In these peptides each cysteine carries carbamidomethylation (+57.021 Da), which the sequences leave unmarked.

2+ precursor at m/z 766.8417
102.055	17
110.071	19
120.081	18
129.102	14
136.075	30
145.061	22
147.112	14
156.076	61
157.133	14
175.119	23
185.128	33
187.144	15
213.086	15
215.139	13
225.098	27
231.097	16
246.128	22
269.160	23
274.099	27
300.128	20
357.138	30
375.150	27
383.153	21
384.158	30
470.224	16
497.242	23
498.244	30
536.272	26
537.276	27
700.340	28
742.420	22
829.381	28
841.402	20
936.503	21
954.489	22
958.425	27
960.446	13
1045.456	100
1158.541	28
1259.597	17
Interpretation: SGETLSEEYFNTR
ID confidence: strong
Alternatives: none close
PTMs: none
Chemical formula: C65H97N17O26
Explained intensity: 50%
Bonds covered: 9 of 12
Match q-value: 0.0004
Explained peaks:
175.119 → y1
537.276 → y4
700.340 → y5
829.381 → y6
958.425 → y7
1045.456 → y8
1158.541 → y9
1259.597 → y10
145.061 → b2
375.150 → b4
357.138 → b4-H2O
470.224 → b5-H2O
187.144 → int(TL-CO)
213.086 → int(ET-H2O)
215.139 → int(TL)
231.097 → int(ET)
102.055 → Imm-E
120.081 → Imm-F
136.075 → Imm-Y

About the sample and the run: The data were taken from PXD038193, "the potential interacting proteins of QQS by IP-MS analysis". Organism: Arabidopsis thaliana. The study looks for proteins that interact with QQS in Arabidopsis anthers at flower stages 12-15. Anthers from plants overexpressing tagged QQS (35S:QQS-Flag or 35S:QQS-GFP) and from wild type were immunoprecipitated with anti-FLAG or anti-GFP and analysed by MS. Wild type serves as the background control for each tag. Proteolysis was carried out with trypsin. The peptide ions were fragmented by HCD; the mass spectrometer was LTQ.